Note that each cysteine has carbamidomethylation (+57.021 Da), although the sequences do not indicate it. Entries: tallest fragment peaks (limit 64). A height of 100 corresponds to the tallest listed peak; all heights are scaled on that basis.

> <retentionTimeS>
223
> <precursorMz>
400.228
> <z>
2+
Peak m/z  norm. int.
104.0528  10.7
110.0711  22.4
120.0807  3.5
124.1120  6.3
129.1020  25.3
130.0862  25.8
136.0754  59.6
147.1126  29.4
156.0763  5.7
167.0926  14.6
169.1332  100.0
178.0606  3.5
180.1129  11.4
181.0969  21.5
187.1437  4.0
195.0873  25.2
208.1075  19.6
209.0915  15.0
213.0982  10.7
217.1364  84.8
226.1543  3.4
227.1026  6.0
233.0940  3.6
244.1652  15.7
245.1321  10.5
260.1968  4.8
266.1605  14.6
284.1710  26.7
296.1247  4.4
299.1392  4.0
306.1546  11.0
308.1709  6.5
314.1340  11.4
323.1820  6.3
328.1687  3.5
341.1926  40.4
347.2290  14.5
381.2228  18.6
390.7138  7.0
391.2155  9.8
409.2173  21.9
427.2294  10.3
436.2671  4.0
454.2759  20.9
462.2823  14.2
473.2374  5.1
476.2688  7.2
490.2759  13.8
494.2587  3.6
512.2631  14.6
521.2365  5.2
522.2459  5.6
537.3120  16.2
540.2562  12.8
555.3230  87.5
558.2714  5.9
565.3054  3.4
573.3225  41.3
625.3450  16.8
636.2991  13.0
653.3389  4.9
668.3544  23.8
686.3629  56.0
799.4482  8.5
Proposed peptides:
- IMTLGHK 99%
Modifications: none
Chemical formula: C35H62N10O9S
Monoisotopic mass: 798.4422 Da
Bond coverage: 6 of 6
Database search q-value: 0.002
Order not shown by the fragments: none
Matched peaks: 147.1126 (y1), 284.1710 (y2), 341.1926 (y3), 454.2759 (y4), 555.3230 (y5), 686.3629 (y6), 245.1321 (b2), 653.3389 (b6), 129.1020 (y1-H2O), 130.0862 (y1-NH3), 266.1605 (y2-H2O), 323.1820 (y3-H2O), 436.2671 (y4-H2O), 537.3120 (y5-H2O), 668.3544 (y6-H2O), 328.1687 (b3-H2O), 217.1364 (a2), 625.3450 (a6), 799.4482 (parent), 167.0926 (int(GH-CO)), 195.0873 (int(GH)), 233.0940 (int(MT)), 308.1709 (int(LGH)), 409.2173 (int(TLGH)), 104.0528 (imm M), 110.0711 (imm H)

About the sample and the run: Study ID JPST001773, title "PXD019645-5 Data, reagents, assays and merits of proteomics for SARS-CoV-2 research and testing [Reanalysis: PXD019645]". Digestion was done with trypsin. Data were collected on Orbitrap Fusion Lumos.